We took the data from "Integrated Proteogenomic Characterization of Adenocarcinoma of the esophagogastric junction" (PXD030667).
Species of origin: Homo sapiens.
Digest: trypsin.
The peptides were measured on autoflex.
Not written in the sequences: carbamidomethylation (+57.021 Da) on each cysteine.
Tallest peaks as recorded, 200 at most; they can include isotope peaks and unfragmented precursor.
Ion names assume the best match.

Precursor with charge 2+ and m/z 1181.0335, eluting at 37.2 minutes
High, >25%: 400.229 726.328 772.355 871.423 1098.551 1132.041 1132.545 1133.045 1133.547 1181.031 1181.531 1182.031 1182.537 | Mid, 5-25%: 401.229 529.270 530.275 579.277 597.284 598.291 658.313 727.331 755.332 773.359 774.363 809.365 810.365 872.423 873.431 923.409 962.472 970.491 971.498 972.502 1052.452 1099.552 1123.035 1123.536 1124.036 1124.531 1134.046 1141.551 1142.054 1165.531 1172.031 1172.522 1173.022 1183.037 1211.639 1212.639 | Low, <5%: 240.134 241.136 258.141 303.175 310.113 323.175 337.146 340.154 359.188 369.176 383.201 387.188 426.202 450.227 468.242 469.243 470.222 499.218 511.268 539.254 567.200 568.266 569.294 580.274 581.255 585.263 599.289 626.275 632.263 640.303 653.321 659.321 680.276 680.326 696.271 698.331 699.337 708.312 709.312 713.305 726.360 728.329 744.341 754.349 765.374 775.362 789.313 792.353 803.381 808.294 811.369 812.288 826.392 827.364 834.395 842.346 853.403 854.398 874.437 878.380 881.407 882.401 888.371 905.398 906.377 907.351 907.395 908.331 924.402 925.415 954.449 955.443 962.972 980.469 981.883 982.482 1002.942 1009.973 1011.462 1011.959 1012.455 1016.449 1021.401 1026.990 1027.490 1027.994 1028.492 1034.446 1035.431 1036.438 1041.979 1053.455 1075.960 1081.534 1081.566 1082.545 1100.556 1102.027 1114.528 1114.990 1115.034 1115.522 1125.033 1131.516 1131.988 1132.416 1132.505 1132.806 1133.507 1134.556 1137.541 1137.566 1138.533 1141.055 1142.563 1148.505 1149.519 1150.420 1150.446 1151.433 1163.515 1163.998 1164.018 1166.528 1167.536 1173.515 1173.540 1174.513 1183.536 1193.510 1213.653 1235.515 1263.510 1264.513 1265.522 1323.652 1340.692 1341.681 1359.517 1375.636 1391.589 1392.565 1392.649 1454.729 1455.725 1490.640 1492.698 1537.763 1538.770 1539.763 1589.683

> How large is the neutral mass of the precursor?
Using (m/z − 1.00728) × 2, the mass is 2360.052 Da.

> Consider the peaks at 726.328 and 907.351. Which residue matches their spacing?
Subtraction gives 181.023, which matches the residue mass of threonine (T) with phosphorylation (181.014).

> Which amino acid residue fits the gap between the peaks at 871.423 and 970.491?
Taking the difference yields 99.068, in agreement with valine (V), residue mass 99.068.

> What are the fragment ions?
303.175 is y2+ | 400.229 is y3+ | 529.270 is y4+ | 658.313 is y5+ | 772.355 is y6+ | 871.423 is y7+ | 970.491 is y8+ | 1098.551 is y9+ | 1211.639 is y10+ | 1340.692 is y11+ | 1454.729 is y12+ | 1011.462 is y16++ | 1075.960 is y17++ | 340.154 is b3+ | 468.242 is b4+ | 597.284 is b5+ | 726.328 is b6+ | 907.351 is b7+ | 1021.401 is b8+ | 1150.446 is b9+ | 1263.510 is b10+ | 632.263 is b10++ | 1391.589 is b11+ | 1490.640 is b12+ | 1589.683 is b13+ | 383.201 is y3-NH3+ | 511.268 is y4-H2O+ | 640.303 is y5-H2O+ | 754.349 is y6-H2O+ | 755.332 is y6-NH3+ | 853.403 is y7-H2O+ | 854.398 is y7-NH3+ | 1081.534 is y9-NH3+ | 1323.652 is y11-NH3+ | 1537.763 is y13-H3PO4+ | 962.472 is y16-H3PO4++ | 1002.942 is y16-NH3++ | 1026.990 is y17-H3PO4++ | 450.227 is b4-H2O+ | 579.277 is b5-H2O+ | 708.312 is b6-H2O+ | 809.365 is b7-H3PO4+ | 923.409 is b8-H3PO4+ | 1052.452 is b9-H3PO4+ | 1132.416 is b9-H2O+ | 567.200 is b9-NH3++ | 1165.531 is b10-H3PO4+ | 1392.649 is b12-H3PO4+ | 803.381 is b14-H3PO4++ | 569.294 is a5+ | 698.331 is a6+ | 1235.515 is a10+ | 1132.041 is prec-H3PO4++ | 1172.031 is prec-H2O++ | 1172.522 is prec-NH3++ | 1181.031 is prec++ | 369.176 is internal-EKE-H2O | 387.188 is internal-EKE | 401.229 is y3+ isotope | 469.243 is b4+ isotope | 530.275 is y4+ isotope | 598.291 is b5+ isotope | 599.289 is b5+ 2nd isotope | 659.321 is y5+ isotope | 699.337 is a6+ isotope | 709.312 is b6-H2O+ isotope | 727.331 is b6+ isotope | 728.329 is b6+ 2nd isotope | 773.359 is y6+ isotope | 774.363 is y6+ 2nd isotope | 775.362 is y6+ 3rd isotope | 810.365 is b7-H3PO4+ isotope | 811.369 is b7-H3PO4+ 2nd isotope | 872.423 is y7+ isotope | 873.431 is y7+ 2nd isotope | 874.437 is y7+ 3rd isotope | 962.972 is y16-H3PO4++ isotope | 971.498 is y8+ isotope | 972.502 is y8+ 2nd isotope | 1011.959 is y16++ isotope | 1012.455 is y16++ 2nd isotope | 1027.490 is y17-H3PO4++ isotope | 1053.455 is b9-H3PO4+ isotope | 1082.545 is y9-NH3+ isotope | 1099.552 is y9+ isotope | 1100.556 is y9+ 2nd isotope | 1132.545 is prec-H3PO4++ isotope | 1133.045 is prec-H3PO4++ 2nd isotope | 1133.547 is prec-H3PO4++ 3rd isotope | 1166.528 is b10-H3PO4+ isotope | 1167.536 is b10-H3PO4+ 2nd isotope | 1173.022 is prec-NH3++ isotope | 1173.515 is prec-NH3++ 2nd isotope | 1181.531 is prec++ isotope | 1182.031 is prec++ 2nd isotope | 1182.537 is prec++ 3rd isotope | 1212.639 is y10+ isotope | 1264.513 is b10+ isotope | 1265.522 is b10+ 2nd isotope | 1455.725 is y12+ isotope | 1538.770 is y13-H3PO4+ isotope | 1539.763 is y13-H3PO4+ 2nd isotope

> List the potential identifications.
[Gln->pyro-Glu]-QVEKEET[Phospho]NEIQVVNEEPQR
Probability: 0.99

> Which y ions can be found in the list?
y2, y3, y4, y5, y6, y7, y8, y9, y10, y11, y12, y16 and y17.

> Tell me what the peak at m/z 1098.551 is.
At m/z 1098.551: y9+, corresponding to the last 9 residues (QVVNEEPQR), charge 1+.

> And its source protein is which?
Golgi membrane protein 1 (GOLM1, Q8NBJ4), residues 249 to 267.